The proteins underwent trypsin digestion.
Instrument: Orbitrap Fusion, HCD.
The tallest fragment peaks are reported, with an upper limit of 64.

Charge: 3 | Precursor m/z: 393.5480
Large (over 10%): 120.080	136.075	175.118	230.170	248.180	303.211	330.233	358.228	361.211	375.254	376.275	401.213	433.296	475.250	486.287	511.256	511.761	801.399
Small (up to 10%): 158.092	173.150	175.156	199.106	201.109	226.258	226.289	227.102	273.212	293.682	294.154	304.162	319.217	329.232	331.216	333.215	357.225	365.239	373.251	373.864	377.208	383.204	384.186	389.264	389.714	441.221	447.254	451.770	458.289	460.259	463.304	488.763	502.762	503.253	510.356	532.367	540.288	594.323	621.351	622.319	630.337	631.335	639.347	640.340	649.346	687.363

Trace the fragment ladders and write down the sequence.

At charge 3+, a precursor m/z of 393.5480 gives a neutral mass of 1177.622 Da.

Start at 19.018 (water plus a proton) and follow the y series from the C-terminus:
y1 175.118: +156.100 = R
y2 304.162: +129.044 = E
y3 401.213: +97.051 = P
Final y -> MH+: 777.42 = unidentified residues

We read the b series from the N-terminus, starting from a proton (1.007):
b1 361.211: +360.204 = M with the terminal +229.16
b2 475.250: +114.039 = N
b3 622.319: +147.069 = F

The complement of y 401.213 lies 156.10 from b 622.319: R

The matched peptide reads (+229.16)-MNFRPER and has a calculated mass of 1177.623 Da.

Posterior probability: 0.99
Assigned peaks: 175.12 -> y1+, 304.16 -> y2+, 401.21 -> y3+, 201.11 -> y3++, 361.21 -> b1+, 475.25 -> b2+, 622.32 -> b3+, 389.71 -> b4++, 502.76 -> b6++, 158.09 -> y1-NH3+, 383.20 -> y3-H2O+, 384.19 -> y3-NH3+, 540.29 -> y4-NH3+, 801.40 -> y6-NH3+, 333.22 -> a1+, 447.25 -> a2+, 594.32 -> a3+, 120.08 -> immonium F, 230.17 -> cleaved tag